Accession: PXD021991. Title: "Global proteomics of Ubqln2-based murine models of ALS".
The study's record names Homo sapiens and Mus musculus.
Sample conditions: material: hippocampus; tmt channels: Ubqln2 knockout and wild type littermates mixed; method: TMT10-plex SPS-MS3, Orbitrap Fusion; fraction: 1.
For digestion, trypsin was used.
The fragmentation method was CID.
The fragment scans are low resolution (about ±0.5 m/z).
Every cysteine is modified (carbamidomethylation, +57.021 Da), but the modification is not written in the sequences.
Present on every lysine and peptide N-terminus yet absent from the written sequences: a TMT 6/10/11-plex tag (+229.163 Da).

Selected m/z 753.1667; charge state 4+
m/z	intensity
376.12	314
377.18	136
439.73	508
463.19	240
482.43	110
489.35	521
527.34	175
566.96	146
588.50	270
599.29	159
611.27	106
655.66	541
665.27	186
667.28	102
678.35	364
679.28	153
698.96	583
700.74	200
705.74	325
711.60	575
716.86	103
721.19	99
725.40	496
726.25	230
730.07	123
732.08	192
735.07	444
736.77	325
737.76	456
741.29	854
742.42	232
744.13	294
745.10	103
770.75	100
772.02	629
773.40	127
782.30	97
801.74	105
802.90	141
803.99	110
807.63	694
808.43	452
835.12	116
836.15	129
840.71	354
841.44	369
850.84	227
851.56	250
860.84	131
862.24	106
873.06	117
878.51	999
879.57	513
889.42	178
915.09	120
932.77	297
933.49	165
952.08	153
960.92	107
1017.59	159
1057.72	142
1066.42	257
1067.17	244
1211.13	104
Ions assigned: 376.12 (y1 +K) | 463.19 (y2 +S) | 667.28 (y4 +GF) | 878.51 (y6 +PN) | 439.73 (y6++) | 489.35 (y7++ +V) | 772.02 (y13++) | 807.63 (y14++ +A) | 850.84 (y15++ +S) | 915.09 (y16++ +Q) | 599.29 (b5) | 698.96 (b13++) | 725.40 (b14-H2O++) | 1057.72 (b21-H2O++) | 879.57 (y6 isotope)
Plausible peptides:
1) AGAGLPQSAAQQSAPANGILVPNGFSK, 0.90
Modifications: only the fixed ones; Molecular formula: C127[13C]8H219N35[15N]2O40; Mass error: -2.4 ppm; Matched intensity: 36%; Cleavages seen: 10 of 26; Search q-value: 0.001; Protein match: Interferon regulatory factor 2-binding protein 2 (Irf2bp2, E9Q1P8); Residues: 132-158; Protein's organism: Mus musculus; Observed mass: 3008.638 Da; Order not shown by the fragments: A1-L5, P6-Q11, P15-L20, P22-N23, G24-F25